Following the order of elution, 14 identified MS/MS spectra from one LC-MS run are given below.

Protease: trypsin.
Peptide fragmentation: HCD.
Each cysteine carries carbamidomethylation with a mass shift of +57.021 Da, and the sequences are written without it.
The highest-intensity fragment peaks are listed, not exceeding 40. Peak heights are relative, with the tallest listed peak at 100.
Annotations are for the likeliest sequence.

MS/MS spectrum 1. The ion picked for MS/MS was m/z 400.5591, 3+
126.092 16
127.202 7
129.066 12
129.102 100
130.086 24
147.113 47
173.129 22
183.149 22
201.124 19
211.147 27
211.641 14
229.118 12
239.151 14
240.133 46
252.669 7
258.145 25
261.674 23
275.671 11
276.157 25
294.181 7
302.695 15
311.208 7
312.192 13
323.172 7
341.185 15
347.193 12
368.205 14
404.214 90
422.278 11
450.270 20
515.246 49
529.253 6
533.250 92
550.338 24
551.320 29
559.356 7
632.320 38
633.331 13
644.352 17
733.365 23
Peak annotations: 147.11 is y1, 276.16 is y2, 347.19 is y3, 404.21 is y4, 533.25 is y5, 632.32 is y6, 733.37 is y7, 129.10 is y1-H2O, 130.09 is y1-NH3, 258.15 is y2-H2O, 515.25 is y5-H2O, 239.15 is b2-H2O, 240.13 is b2-NH3, 450.27 is b4-NH3, 550.34 is b5-H2O, 551.32 is b5-NH3, 275.67 is b5-H2O 2+, 129.07 is internal GA, 173.13 is internal TV-CO, 201.12 is internal TV, 229.12 is internal VE, 294.18 is internal PIT-H2O, 312.19 is internal PIT
Best candidate: QKPITVEGAEK (99%)
Intensity explained: 77% | Bond coverage: 7 of 10 | Order not fixed by the main ion series: Q1-I4

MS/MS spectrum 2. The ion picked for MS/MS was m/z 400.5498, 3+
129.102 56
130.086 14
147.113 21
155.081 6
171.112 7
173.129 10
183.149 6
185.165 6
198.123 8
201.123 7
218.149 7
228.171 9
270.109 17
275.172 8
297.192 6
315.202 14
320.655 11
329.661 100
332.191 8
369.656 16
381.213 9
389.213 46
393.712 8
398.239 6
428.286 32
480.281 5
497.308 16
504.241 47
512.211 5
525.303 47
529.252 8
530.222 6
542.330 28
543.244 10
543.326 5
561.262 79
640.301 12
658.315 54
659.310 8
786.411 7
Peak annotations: 147.11 is y1, 218.15 is y2, 275.17 is y3, 332.19 is y4, 389.21 is y5, 504.24 is y6, 561.26 is y7, 658.32 is y8, 329.66 is y8 2+, 228.17 is b2, 315.20 is b3, 428.29 is b4, 542.33 is b5, 129.10 is y1-H2O, 130.09 is y1-NH3, 201.12 is y2-NH3, 640.30 is y8-H2O, 320.66 is y8-H2O 2+, 297.19 is b3-H2O, 525.30 is b5-NH3, 155.08 is internal PG, 270.11 is internal PGD
Best candidate: KVSLNPGDGGGAK (99%)
Intensity explained: 81% | Bond coverage: 11 of 12 | Order not fixed by the main ion series: K1-V2

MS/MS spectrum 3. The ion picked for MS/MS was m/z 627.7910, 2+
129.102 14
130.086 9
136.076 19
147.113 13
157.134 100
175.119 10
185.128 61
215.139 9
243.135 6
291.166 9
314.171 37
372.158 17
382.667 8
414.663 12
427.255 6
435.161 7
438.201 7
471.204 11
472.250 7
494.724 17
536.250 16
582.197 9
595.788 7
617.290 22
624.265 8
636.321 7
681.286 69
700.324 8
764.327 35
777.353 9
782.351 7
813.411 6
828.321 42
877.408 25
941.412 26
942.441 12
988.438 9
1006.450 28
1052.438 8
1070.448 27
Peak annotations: 147.11 is y1, 291.17 is y3, 438.20 is y4, 624.27 is y6, 681.29 is y7, 828.32 is y8, 414.66 is y8 2+, 941.41 is y9, 471.20 is y9 2+, 1070.45 is y10, 185.13 is b2, 314.17 is b3, 427.26 is b4, 129.10 is y1-H2O, 130.09 is y1-NH3, 617.29 is y7-CH4SO, 764.33 is y8-CH4SO, 382.67 is y8-CH4SO 2+, 877.41 is y9-CH4SO, 1006.45 is y10-CH4SO, 1052.44 is y10-H2O, 157.13 is a2, 595.79 is parent-CH4SO 2+, 215.14 is internal IE-CO, 243.14 is internal IE
Best candidate: AIELM[Oxidation]GGEM[Oxidation]GSK (99%)
Intensity explained: 79% | Bond coverage: 8 of 11 | Order not fixed by the main ion series: A1-I2, G7-E8, G10-S11

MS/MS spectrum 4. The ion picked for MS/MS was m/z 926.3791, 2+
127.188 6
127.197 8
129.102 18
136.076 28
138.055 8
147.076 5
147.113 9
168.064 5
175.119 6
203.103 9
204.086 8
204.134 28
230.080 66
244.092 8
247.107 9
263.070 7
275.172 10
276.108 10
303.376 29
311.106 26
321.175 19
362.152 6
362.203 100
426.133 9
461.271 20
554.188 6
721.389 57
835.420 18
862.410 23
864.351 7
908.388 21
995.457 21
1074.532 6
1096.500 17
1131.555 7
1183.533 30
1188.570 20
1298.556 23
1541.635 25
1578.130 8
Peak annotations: 147.11 is y1, 204.13 is y2, 275.17 is y3, 362.20 is y4, 461.27 is y5, 721.39 is y7, 835.42 is y8, 995.46 is y9, 1096.50 is y10, 1183.53 is y11, 1298.56 is y12, 1541.64 is y14, 311.11 is b2, 426.13 is b3, 554.19 is b4, 129.10 is y1-H2O, 247.11 is b2-CH4SO, 244.09 is internal DQ, 263.07 is internal M[Oxidation]D, 136.08 is immonium Y
Best candidate: YM[Oxidation]DQDSTCNPYVSAGK (99%)
Intensity explained: 63% | Bond coverage: 13 of 15 | Order not fixed by the main ion series: Y1-M2, P10-Y11

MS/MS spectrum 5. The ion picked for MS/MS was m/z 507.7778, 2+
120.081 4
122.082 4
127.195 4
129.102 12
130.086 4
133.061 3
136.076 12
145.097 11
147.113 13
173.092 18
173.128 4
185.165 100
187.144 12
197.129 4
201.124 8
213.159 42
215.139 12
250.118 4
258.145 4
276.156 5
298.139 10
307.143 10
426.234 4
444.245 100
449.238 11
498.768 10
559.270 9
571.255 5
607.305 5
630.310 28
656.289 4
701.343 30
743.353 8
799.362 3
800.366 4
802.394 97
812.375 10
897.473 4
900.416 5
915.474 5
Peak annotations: 147.11 is y1, 276.16 is y2, 444.25 is y4, 559.27 is y5, 630.31 is y6, 701.34 is y7, 802.39 is y8, 915.47 is y9, 213.16 is b2, 129.10 is y1-H2O, 130.09 is y1-NH3, 258.15 is y2-H2O, 426.23 is y4-H2O, 307.14 is y6-NH3 2+, 897.47 is y9-H2O, 449.24 is y9-H2O 2+, 185.17 is a2, 498.77 is parent-H2O 2+, 145.10 is internal TA-CO, 173.09 is internal TA, 187.14 is internal LT-CO, 197.13 is internal LT-H2O, 215.14 is internal LT, 298.14 is internal PAE
Best candidate: VLTAADPAEK (99%)
Intensity explained: 87% | Bond coverage: 8 of 9 | Order not fixed by the main ion series: P7-A8

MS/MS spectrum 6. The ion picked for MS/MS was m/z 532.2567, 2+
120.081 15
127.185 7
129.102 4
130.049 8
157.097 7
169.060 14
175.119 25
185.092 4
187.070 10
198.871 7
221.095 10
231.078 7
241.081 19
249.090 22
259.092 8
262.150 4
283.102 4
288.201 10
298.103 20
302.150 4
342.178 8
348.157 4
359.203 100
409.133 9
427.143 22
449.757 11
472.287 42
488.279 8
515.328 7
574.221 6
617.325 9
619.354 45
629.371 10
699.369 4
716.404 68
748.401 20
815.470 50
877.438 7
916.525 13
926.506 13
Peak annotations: 175.12 is y1, 262.15 is y2, 359.20 is y3, 472.29 is y4, 619.35 is y5, 748.40 is y6, 877.44 is y7, 187.07 is b2, 342.18 is y3-NH3, 169.06 is b2-H2O, 298.10 is b3-H2O, 427.14 is b4-H2O, 157.10 is internal PS-CO, 185.09 is internal PS, 241.08 is internal EE-H2O, 259.09 is internal EE, 120.08 is immonium F
Best candidate: EGEEFLPSR (99%)
Intensity explained: 56% | Bond coverage: 7 of 8 | Order not fixed by the main ion series: E1-G2
Probably mixed in: M[Oxidation]TVSNNILR, charge 2, m/z 532.28; its peaks: 249.09 is b2, 288.20 is y2, 348.16 is b3, 515.33 is y4, 629.37 is y5, 716.40 is y6, 815.47 is y7

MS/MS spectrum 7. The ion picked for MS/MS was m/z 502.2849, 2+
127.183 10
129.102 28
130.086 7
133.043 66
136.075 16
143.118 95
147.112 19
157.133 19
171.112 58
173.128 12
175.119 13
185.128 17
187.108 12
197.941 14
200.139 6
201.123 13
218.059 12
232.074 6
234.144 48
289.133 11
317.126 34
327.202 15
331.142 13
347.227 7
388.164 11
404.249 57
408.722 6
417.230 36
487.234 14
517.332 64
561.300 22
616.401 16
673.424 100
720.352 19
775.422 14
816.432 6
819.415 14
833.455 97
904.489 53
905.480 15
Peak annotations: 147.11 is y1, 234.14 is y2, 347.23 is y3, 404.25 is y4, 517.33 is y5, 616.40 is y6, 673.42 is y7, 833.46 is y8, 417.23 is y8 2+, 904.49 is y9, 171.11 is b2, 331.14 is b3, 388.16 is b4, 487.23 is b5, 129.10 is y1-H2O, 130.09 is y1-NH3, 816.43 is y8-NH3, 143.12 is a2, 173.13 is internal IS-CO, 201.12 is internal IS, 218.06 is internal CG, 232.07 is internal AC, 317.13 is internal CGV, 327.20 is internal GVIG, 133.04 is immonium C(cam)
Best candidate: VACGVIGISK (99%)
Intensity explained: 81% | Bond coverage: 9 of 9 | Order not fixed by the main ion series: none

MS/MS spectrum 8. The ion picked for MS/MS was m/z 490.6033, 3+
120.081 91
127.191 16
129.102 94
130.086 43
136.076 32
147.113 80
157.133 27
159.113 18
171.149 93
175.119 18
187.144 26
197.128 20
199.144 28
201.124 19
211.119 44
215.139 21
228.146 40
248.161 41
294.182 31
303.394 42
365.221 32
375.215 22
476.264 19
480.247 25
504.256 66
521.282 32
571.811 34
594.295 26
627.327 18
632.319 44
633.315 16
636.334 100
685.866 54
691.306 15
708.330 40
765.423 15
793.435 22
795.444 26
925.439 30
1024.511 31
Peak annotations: 147.11 is y1, 248.16 is y2, 571.81 is y10 2+, 636.33 is y11 2+, 685.87 is y12 2+, 199.14 is b2, 129.10 is y1-H2O, 130.09 is y1-NH3, 627.33 is y11-H2O 2+, 765.42 is b7-NH3, 171.15 is a2
Best candidate: VVELQGREPDVTK (90%)
Intensity explained: 40% | Bond coverage: 5 of 12 | Order not fixed by the main ion series: L4-V11
Probably mixed in: ARFEQENNDAFK, charge 3, m/z 490.23; its peaks: 228.15 is b2, 294.18 is y2, 365.22 is y3, 375.22 is b3, 480.25 is y4, 504.26 is b4, 708.33 is y6

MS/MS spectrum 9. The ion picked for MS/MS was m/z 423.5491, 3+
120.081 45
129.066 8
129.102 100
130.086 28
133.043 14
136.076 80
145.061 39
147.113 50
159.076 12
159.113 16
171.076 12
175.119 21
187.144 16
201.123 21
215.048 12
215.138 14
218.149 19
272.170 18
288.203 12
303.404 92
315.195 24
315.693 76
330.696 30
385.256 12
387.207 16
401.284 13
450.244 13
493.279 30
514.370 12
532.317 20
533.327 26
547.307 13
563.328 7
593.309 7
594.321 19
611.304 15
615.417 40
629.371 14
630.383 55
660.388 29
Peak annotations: 147.11 is y1, 218.15 is y2, 493.28 is y5, 594.32 is y6, 129.10 is y1-H2O, 130.09 is y1-NH3, 201.12 is y2-NH3, 120.08 is immonium F, 133.04 is immonium C(cam)
Best candidate: KELGSCTAGFAK (90%)
Intensity explained: 30% | Bond coverage: 4 of 11 | Order not fixed by the main ion series: K1-C6, A8-F10

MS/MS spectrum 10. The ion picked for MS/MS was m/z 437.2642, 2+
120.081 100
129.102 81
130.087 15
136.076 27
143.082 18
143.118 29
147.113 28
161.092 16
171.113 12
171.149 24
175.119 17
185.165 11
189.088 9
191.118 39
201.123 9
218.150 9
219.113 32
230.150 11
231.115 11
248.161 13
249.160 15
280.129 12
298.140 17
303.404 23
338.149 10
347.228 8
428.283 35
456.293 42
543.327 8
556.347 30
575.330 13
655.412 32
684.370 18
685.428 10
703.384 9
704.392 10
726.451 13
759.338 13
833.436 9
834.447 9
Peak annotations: 147.11 is y1, 218.15 is y2, 428.28 is y4, 556.35 is y6, 655.41 is y7, 726.45 is y8, 219.11 is b2, 129.10 is y1-H2O, 130.09 is y1-NH3, 201.12 is y2-NH3, 191.12 is a2, 143.12 is internal AV-CO, 171.11 is internal AV, 120.08 is immonium F
Best candidate: FAVGAPLAK (99%)
Intensity explained: 55% | Bond coverage: 6 of 8 | Order not fixed by the main ion series: G4-A5, P6-L7

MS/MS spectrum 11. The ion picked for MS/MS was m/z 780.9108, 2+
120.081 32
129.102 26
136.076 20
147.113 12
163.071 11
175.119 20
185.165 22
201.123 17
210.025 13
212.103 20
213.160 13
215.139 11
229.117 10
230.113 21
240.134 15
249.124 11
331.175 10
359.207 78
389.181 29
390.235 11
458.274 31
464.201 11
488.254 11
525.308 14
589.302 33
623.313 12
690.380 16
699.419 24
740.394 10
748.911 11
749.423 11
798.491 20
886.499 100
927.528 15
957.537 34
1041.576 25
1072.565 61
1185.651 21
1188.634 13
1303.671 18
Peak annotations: 175.12 is y1, 359.21 is y3, 458.27 is y4, 699.42 is y6, 798.49 is y7, 927.53 is y8, 1041.58 is y9, 1188.63 is y10, 1303.67 is y11, 240.13 is b3-H2O, 120.08 is immonium F
Best candidate: GTVDFNEVQIVPSR (90%)
Intensity explained: 32% | Bond coverage: 9 of 13 | Order not fixed by the main ion series: G1-V3, Q9-I10, P12-S13
Probably mixed in: GATFLDAPVSGGVTAAK, charge 2, m/z 781.42; its peaks: 147.11 is y1, 230.11 is b3, 390.24 is y4, 690.38 is y8, 886.50 is y10, 957.54 is y11, 1072.57 is y12, 1185.65 is y13

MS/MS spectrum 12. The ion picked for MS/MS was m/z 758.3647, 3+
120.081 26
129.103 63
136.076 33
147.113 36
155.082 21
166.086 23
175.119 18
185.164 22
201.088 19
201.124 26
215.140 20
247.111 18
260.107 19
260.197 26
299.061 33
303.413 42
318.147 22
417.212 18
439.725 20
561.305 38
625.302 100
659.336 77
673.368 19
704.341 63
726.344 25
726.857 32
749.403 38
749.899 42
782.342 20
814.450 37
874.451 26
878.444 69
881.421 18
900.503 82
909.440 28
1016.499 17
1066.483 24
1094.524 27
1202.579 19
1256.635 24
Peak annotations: 147.11 is y1, 625.30 is y5, 878.44 is y8, 439.73 is y8 2+, 1094.52 is y10, 247.11 is b2, 318.15 is b3, 417.21 is b4, 782.34 is b7, 881.42 is b8, 1066.48 is b10, 129.10 is y1-H2O, 561.31 is y5-CH4SO, 814.45 is y8-CH4SO, 136.08 is immonium Y
Best candidate: VM[Oxidation]AVYDSVNAITDPGVPAYM[Oxidation]K (99%)
Intensity explained: 41% | Bond coverage: 10 of 20 | Order not fixed by the main ion series: V1-M2, Y5-S7, N9-A10, T12-D13, P14-V16, P17-M20

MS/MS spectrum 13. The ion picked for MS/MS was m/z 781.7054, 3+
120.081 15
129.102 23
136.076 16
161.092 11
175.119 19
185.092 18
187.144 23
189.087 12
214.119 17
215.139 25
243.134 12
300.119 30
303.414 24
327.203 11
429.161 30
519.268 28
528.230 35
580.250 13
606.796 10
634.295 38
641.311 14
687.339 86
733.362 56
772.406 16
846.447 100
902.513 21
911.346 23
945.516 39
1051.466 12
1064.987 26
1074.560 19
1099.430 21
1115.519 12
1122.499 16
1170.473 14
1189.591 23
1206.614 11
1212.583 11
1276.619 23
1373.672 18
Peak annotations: 175.12 is y1, 580.25 is y5, 911.35 is y8, 1099.43 is y10, 1170.47 is y11, 1064.99 is y20 2+, 1115.52 is y21 2+, 215.14 is b2, 772.41 is b15-H2O 2+, 187.14 is a2
Best candidate: ITSGETTLKELASTESDCSSAR (90%)
Intensity explained: 20% | Bond coverage: 7 of 21 | Order not fixed by the main ion series: S3-L11, S13-T14, E15-D17, C18-A21

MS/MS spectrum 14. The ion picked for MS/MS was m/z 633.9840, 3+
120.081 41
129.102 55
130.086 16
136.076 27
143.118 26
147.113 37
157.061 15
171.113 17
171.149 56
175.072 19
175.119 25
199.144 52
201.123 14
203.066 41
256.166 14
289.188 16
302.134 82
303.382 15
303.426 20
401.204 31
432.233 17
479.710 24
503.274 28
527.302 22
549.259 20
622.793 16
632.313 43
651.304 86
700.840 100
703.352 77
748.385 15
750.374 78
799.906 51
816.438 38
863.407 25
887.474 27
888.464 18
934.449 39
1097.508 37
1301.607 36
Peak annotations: 147.11 is y1, 289.19 is y3, 748.39 is y7, 863.41 is y8, 934.45 is y9, 1097.51 is y10, 549.26 is y10 2+, 622.79 is y11 2+, 1301.61 is y12, 651.30 is y12 2+, 700.84 is y13 2+, 750.37 is y14 2+, 799.91 is y15 2+, 203.07 is b2, 302.13 is b3, 401.20 is b4, 129.10 is y1-H2O, 130.09 is y1-NH3, 201.12 is y2-NH3, 632.31 is b12-NH3 2+, 175.07 is a2, 171.15 is internal VV-CO, 199.14 is internal VV, 256.17 is internal VVG, 120.08 is immonium F, 136.08 is immonium Y
Best candidate: SDVVVVGFYADKESDAAK (99%)
Intensity explained: 74% | Bond coverage: 12 of 17 | Order not fixed by the main ion series: S1-D2, K12-D15